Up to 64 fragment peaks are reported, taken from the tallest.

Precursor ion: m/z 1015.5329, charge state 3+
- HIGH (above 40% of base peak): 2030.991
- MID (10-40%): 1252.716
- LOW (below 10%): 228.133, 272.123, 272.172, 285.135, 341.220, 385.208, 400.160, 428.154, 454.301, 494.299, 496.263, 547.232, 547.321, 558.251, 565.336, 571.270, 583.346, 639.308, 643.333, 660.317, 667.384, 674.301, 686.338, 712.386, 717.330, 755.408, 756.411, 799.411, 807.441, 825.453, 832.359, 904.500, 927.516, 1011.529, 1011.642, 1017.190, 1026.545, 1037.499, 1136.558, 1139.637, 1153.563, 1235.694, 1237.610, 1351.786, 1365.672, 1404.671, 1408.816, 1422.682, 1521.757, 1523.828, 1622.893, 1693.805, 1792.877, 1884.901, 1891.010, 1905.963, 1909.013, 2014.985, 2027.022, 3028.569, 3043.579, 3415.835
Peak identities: 494.299 = y4; 565.336 = y5; 825.453 = y7; 1037.499 = y9; 1136.558 = y10; 1237.610 = y11; 1365.672 = y12; 1422.682 = y13; 1521.757 = y14; 1693.805 = y16; 1792.877 = y17; 1905.963 = y18; 228.133 = b2; 341.220 = b3; 454.301 = b4; 583.346 = b5; 712.386 = b6; 1026.545 = b9; 1139.637 = b10; 1252.716 = b11; 1351.786 = b12; 1408.816 = b13; 1523.828 = b14; 1622.893 = b15; 904.500 = b17 2+; 1909.013 = b18; 547.321 = y5-H2O; 807.441 = y7-H2O; 1404.671 = y13-H2O; 1235.694 = b11-NH3; 667.384 = b12-H2O 2+; 1891.010 = b18-H2O; 272.123 = int. VGD; 385.208 = int. LVGD
Peptide matches:
- NIILEEGKEILVGDVGQTVD(-h2o)DPYATFVK (40%)
- NIILEEGKEILVGDVGQTVDD(-h2o)PYATFVK (40%)
- anything else (20%)
Protein match: Cofilin-1 (CFL1, P23528) | Residues: 46-73 | Taxon: Homo sapiens

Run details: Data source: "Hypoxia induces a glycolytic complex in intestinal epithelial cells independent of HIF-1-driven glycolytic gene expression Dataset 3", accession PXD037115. Species of origin: Homo sapiens. The study asks how hypoxia promotes glycolysis beyond HIF-1-driven transcription of glycolytic enzymes. Rate-limiting glycolytic enzymes were immunoprecipitated from Caco-2 intestinal epithelial cells kept in normoxia or hypoxia (1% O2), and their interactomes were analysed by mass spectrometry. Conditions of this sample: strain: Caco-2; material: cells. Proteins were proteolysed with trypsin. Measured on Q Exactive. Multiply charged fragments may be listed at their singly charged m/z, since the data were charge-deconvoluted.